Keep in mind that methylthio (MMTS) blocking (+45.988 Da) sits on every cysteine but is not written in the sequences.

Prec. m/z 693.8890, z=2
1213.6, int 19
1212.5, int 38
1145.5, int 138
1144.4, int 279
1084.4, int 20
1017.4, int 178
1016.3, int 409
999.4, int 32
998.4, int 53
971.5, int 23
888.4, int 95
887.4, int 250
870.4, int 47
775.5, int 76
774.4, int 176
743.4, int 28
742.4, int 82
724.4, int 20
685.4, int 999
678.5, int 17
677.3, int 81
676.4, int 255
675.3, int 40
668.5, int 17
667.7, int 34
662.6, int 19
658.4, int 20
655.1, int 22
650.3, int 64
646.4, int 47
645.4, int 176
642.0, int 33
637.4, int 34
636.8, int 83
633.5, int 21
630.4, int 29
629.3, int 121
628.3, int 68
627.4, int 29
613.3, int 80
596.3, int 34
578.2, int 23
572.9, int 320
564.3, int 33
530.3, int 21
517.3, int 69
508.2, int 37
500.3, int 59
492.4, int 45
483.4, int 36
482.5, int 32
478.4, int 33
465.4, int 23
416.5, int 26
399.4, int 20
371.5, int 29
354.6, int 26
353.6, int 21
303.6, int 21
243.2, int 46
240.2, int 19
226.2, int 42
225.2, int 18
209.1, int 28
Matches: {"NKKELEQTIQR": "99%"}
Modified residues: none
Precursor mass error: +0.6 ppm
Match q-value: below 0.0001
Observed mass: 1385.763 Da
Order not shown by the fragments: none
Labelled peaks: [(226.2, "b2-NH3+"), (243.2, "b2+"), (517.3, "y4+"), (572.9, "y9++"), (596.3, "b5-NH3+"), (613.3, "b5+"), (627.4, "y5-H2O+"), (636.8, "y10++"), (645.4, "y5+"), (646.4, "y5+ isotope"), (724.4, "b6-H2O+"), (742.4, "b6+"), (743.4, "b6+ isotope"), (774.4, "y6+"), (775.5, "y6+ isotope"), (887.4, "y7+"), (888.4, "y7+ isotope"), (971.5, "b8+"), (1016.3, "y8+"), (1017.4, "y8+ isotope"), (1084.4, "b9+"), (1144.4, "y9+"), (1145.5, "y9+ isotope"), (1212.5, "b10+"), (1213.6, "b10+ isotope")]

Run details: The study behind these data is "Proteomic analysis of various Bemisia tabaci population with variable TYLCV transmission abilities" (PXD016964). Organism of origin: Bemisia tabaci. The sample: material: whole adult insects; medium: cotton seedlings. For digestion, trypsin was used. Recorded on LTQ Orbitrap Velos. Low-resolution MS/MS; allow 0.5 m/z on fragment masses.